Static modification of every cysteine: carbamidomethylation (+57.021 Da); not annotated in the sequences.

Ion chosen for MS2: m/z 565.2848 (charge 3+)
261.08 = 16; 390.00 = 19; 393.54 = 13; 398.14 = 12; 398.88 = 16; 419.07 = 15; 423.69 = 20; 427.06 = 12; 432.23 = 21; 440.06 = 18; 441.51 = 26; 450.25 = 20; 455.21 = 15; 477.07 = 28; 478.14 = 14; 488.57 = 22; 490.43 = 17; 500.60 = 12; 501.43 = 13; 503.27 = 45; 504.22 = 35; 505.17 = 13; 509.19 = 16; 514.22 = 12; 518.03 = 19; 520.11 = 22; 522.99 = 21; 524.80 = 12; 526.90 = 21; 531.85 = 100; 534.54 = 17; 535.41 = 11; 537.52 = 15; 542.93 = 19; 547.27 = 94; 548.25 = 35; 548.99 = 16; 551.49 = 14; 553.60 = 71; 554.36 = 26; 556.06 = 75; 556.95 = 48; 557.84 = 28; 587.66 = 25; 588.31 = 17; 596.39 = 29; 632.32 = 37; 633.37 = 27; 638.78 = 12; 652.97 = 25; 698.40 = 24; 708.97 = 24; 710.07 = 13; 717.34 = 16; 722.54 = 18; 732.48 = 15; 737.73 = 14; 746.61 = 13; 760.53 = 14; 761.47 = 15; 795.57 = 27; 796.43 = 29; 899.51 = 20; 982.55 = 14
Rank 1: none found

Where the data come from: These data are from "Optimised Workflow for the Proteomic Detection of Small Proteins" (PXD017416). The biological source of the sample is Bacillus subtilis subsp. subtilis str. 168. Conditions of this sample: strain: 168 trp+; material: cells (intracellular proteins); extract: Lys-C digest; method: LTQ Orbitrap Elite, CID. Frag. method: CID. MS2 resolution: low (0.5 m/z tolerance).